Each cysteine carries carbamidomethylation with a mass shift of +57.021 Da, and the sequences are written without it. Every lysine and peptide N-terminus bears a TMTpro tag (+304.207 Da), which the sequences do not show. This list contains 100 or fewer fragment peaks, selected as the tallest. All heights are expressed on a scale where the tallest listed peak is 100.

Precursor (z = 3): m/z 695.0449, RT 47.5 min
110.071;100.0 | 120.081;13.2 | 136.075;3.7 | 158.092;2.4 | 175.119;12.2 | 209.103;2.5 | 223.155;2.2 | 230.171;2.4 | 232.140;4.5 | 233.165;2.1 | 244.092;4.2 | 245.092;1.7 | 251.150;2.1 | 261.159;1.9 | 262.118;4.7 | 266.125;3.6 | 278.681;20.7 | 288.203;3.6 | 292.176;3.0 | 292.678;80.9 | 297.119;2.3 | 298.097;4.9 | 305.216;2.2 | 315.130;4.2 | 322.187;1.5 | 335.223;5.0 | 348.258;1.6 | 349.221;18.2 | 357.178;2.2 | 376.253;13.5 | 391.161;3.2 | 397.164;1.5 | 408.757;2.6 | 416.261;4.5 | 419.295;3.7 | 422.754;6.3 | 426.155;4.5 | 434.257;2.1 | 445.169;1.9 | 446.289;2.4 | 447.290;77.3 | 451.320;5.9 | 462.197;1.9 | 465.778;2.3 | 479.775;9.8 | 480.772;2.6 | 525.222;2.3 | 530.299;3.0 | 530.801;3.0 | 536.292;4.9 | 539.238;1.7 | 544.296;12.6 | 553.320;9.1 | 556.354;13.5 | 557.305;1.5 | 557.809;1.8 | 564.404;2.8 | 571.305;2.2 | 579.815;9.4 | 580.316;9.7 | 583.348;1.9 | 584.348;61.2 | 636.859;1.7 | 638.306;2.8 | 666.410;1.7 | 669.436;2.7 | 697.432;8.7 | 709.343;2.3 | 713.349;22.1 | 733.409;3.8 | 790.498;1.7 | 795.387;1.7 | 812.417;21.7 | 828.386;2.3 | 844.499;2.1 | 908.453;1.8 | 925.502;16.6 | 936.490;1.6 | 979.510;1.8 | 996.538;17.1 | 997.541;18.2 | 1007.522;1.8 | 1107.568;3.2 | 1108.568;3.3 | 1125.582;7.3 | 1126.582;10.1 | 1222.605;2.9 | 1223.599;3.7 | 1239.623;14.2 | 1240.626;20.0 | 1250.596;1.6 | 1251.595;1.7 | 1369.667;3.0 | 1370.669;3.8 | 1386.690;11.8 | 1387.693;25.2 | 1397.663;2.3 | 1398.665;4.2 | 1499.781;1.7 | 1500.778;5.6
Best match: AAHIFNEALVCHQIR - 99%
PTMs: only the fixed ones
Theoretical neutral mass: 2082.1118 Da
Matched intensity: 84%
Bonds covered: 14 of 14
Assigned peaks: 110.07 immonium H, 120.08 immonium F, 158.09 y1-NH3, 175.12 y1, 209.10 internal AH, 223.16 internal HI-CO, 233.17 internal IF-CO, 244.09 internal NE, 251.15 internal HI, 261.16 internal IF, 262.12 internal FN, 266.13 internal HQ, 288.20 y2, 292.68 b3++, 297.12 internal NEA-H2O, 298.10 internal CH, 305.22 cleaved tag, 315.13 internal NEA, 322.19 internal AHI, 348.26 a1, 349.22 b4++, 357.18 y5++, 376.25 b1, 391.16 internal FNE, 397.16 internal VCH, 416.26 y3, 419.30 a2, 422.75 b5++, 426.16 internal CHQ, 447.29 b2, 462.20 internal FNEA, 479.78 b6++, 525.22 internal VCHQ, 536.29 y4-NH3, 539.24 internal CHQI, 544.30 b7++, 553.32 y4, 556.35 a3, 571.31 b8-NH3++, 579.82 b8++, 580.32 b8++ M+1, 584.35 b3, 669.44 a4, 697.43 b4, 713.35 y5, 795.39 y6-NH3, 812.42 y6, 844.50 b5, 925.50 y7, 979.51 y8-NH3, 996.54 y8, 997.54 y8 M+1, 1107.57 y9-H2O, 1108.57 y9-NH3, 1125.58 y9, 1126.58 y9 M+1, 1222.61 y10-NH3, 1223.60 y10-NH3 M+1, 1239.62 y10, 1240.63 y10 M+1, 1369.67 y11-NH3, 1370.67 y11-NH3 M+1, 1386.69 y11, 1499.78 y12

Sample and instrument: Organism(s): Homo sapiens. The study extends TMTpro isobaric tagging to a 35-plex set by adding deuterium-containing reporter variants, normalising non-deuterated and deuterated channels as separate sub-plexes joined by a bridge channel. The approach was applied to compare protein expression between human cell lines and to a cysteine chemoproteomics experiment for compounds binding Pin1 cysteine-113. Protease for the digest: trypsin. The technique used to fragment the peptides was HCD.